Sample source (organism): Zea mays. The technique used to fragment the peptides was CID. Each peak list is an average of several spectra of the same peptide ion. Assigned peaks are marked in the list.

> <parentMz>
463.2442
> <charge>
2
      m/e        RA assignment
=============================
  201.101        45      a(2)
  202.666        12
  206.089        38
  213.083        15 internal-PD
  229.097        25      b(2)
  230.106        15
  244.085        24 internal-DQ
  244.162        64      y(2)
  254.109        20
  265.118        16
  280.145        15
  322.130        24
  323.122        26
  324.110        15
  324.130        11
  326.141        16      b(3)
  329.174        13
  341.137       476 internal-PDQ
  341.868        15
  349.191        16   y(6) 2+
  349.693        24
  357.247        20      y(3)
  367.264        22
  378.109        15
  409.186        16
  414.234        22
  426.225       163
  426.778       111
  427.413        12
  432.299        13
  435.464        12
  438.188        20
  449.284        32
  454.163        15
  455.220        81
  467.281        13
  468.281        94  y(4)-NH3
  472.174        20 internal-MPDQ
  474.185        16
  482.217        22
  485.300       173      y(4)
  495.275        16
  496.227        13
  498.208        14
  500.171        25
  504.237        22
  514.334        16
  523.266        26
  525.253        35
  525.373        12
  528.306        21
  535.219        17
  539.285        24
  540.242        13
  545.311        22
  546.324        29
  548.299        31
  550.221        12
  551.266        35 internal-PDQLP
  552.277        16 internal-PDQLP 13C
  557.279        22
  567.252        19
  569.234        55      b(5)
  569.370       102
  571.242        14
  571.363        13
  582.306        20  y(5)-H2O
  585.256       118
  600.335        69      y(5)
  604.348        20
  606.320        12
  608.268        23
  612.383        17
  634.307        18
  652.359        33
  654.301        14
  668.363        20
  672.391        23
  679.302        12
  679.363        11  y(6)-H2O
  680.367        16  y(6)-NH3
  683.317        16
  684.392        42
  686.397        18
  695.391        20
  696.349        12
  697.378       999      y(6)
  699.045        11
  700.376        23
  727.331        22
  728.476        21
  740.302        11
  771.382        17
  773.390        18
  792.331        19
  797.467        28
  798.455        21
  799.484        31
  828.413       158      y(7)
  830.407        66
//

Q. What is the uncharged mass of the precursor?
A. The m/z less the proton mass (1.00728), all multiplied by 2, is 924.474 Da.

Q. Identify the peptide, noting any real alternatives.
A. PMPDQLPK
Probability: 99%

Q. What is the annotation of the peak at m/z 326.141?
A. The peak at m/z 326.141 is the ion b(3), which here means the first 3 residues (PMP), charge 1+.